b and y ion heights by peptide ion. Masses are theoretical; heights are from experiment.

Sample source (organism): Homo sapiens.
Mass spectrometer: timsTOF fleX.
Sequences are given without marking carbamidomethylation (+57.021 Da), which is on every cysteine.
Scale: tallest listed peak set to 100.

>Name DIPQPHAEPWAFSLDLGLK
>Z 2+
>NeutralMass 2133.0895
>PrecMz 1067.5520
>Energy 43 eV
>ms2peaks
551.282 , 61 b5
888.421 , 100 b8
1246.683 , 14 y11
1389.659 , 49 b12
1476.691 , 57 b13

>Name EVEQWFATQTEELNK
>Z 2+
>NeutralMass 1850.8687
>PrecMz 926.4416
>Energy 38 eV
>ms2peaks
261.156 , 85 y2
374.240 , 100 y3
486.219 , 31 b4
503.282 , 16 y4
632.325 , 58 y5
672.299 , 89 b5
733.373 , 49 y6
819.367 , 68 b6
861.431 , 52 y7
890.404 , 51 b7
962.479 , 75 y8
1033.516 , 98 y9
1119.510 , 69 b9
1180.584 , 78 y10
1220.558 , 78 b10

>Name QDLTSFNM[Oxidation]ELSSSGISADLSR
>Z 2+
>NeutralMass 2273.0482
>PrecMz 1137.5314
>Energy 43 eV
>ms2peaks
357.177 , 78 b3
490.262 , 14 y4
561.299 , 72 y5
648.331 , 60 y6
818.437 , 100 y8
905.469 , 86 y9
1079.533 , 73 y11
1082.446 , 62 b9
1195.530 , 80 b10
1282.562 , 84 b11

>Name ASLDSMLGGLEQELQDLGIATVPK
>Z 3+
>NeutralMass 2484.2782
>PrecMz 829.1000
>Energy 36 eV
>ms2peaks
444.282 , 66 y4
515.319 , 64 y5
577.843 , 16 y11^2+
605.260 , 18 b6
628.403 , 41 y6
642.364 , 38 y12^2+
685.424 , 100 y7
706.393 , 42 y13^2+
718.344 , 34 b7
775.365 , 33 b8
798.508 , 35 y8
855.967 , 18 y16^2+
884.478 , 44 y17^2+
913.535 , 14 y9
941.020 , 12 y18^2+
945.471 , 61 b10
1041.594 , 31 y10
1154.678 , 22 y11
1283.721 , 34 y12
1331.615 , 14 b13

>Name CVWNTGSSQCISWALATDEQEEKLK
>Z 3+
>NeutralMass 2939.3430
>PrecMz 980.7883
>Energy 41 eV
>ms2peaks
446.186 , 27 b3
517.334 , 29 y4
560.229 , 75 b4
595.799 , 100 y10^2+
646.377 , 63 y5
661.276 , 36 b5
805.330 , 6 b7
903.478 , 32 y7
960.972 , 30 y16^2+
1025.001 , 65 y17^2+
1140.544 , 27 y20^2+
1191.068 , 22 y21^2+
1248.090 , 64 y22^2+
1341.084 , 56 b23^2+
1341.129 , 65 y23^2+

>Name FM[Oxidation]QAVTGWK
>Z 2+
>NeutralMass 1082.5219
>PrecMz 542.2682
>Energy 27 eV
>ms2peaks
295.111 , 36 b2
333.192 , 31 y2
390.214 , 100 y3
423.170 , 28 b3
491.261 , 31 y4
494.207 , 25 b4
590.330 , 31 y5
593.275 , 37 b5
661.367 , 54 y6
694.323 , 62 b6
751.344 , 49 b7
789.425 , 30 y7
936.461 , 23 y8
937.424 , 42 b8

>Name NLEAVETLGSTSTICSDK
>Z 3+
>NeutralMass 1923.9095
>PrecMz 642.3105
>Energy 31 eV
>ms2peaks
357.177 , 50 b3
428.214 , 36 b4
456.211 , 74 y8^2+
509.202 , 61 y4
527.282 , 26 b5
622.286 , 44 y5
656.325 , 47 b6
723.334 , 70 y6
757.373 , 100 b7
810.366 , 26 y7
911.414 , 7 y8
927.478 , 36 b9
998.446 , 51 y9
1055.467 , 50 y10
1168.551 , 47 y11
1398.642 , 16 y13

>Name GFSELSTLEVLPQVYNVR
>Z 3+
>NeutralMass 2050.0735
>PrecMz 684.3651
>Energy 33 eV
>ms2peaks
388.230 , 37 y3
421.172 , 36 b4
438.240 , 38 y7^2+
494.782 , 22 y8^2+
534.256 , 37 b5
551.294 , 61 y4
621.288 , 23 b6
650.362 , 22 y5
722.336 , 17 b7
778.421 , 26 y6
835.420 , 43 b8
875.473 , 100 y7
964.462 , 40 b9
988.557 , 26 y8
1063.531 , 19 b10
1176.615 , 34 b11
1216.668 , 37 y10
1430.800 , 22 y12

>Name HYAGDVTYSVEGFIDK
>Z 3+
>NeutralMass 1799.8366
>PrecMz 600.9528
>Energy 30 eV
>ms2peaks
262.140 , 30 y2
301.130 , 18 b2
372.167 , 8 b3
372.669 , 19 b7^2+
375.224 , 18 y3
404.216 , 37 y7^2+
447.732 , 23 y8^2+
454.201 , 23 b8^2+
522.292 , 22 y4
529.264 , 20 y9^2+
544.215 , 38 b5
579.314 , 70 y5
640.283 , 24 b12^2+
643.283 , 100 b6
708.356 , 74 y6
715.346 , 5 y13^2+
744.331 , 50 b7
807.425 , 45 y7
894.457 , 85 y8
907.394 , 24 b8
994.427 , 13 b9
1057.520 , 24 y9
1158.568 , 7 y10
1279.559 , 8 b12